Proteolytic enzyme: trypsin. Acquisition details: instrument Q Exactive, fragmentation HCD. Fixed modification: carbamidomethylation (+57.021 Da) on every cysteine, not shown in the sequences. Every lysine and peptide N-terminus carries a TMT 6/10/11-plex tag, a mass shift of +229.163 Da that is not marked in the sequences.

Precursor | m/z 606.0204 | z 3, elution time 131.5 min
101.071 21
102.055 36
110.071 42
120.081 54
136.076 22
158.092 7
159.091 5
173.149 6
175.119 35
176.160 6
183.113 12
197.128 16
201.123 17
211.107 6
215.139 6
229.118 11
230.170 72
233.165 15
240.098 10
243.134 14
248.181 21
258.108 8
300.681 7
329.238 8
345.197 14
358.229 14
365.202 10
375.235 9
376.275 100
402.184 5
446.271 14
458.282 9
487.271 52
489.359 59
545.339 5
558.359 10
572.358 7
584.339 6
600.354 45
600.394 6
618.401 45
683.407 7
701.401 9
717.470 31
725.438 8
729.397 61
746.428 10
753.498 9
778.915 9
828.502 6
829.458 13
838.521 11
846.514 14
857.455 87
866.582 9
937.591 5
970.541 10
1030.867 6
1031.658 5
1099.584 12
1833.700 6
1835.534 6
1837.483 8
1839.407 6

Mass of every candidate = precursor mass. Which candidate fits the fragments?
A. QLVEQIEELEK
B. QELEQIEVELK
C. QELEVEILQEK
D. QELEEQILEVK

It is B, QELEQIEVELK. Matched b and y ions: 3 for A, 12 for B, 5 for C and 7 for D.

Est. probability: 99%
Explained peaks:
101.071	immonium Q
102.055	immonium E
201.123	internal EV-CO
211.107	internal EV-H2O
215.139	internal EL-CO
229.118	internal EV
230.170	tag ion
240.098	internal EQ-H2O
243.134	internal EL
258.108	internal EQ
358.229	b1
376.275	y1
487.271	b2
489.359	y2
572.358	a3
600.354	b3
600.394	y3-H2O
618.401	y3
701.401	a4
717.470	y4
729.397	b4
828.502	y5-H2O
829.458	a5
846.514	y5
857.455	b5
970.541	b6
1099.584	b7